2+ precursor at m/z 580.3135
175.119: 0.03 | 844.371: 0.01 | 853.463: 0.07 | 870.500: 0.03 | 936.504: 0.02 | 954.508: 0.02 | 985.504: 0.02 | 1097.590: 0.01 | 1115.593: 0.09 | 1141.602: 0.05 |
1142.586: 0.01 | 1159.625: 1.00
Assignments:
y1 +R	175.119
y7	870.500
b9	985.504
y7-NH3	853.463
y8-NH3	954.508
parent	1159.625
Plausible peptides:
1) TSTPNSRIQR - tentative, 60%
Precursor neutral mass: 1158.612 Da

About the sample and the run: The sample was sourced from Homo sapiens. Sample details: extract: MHC class I immunoprecipitated peptides. Protease: none. Instrument used: orbitrap.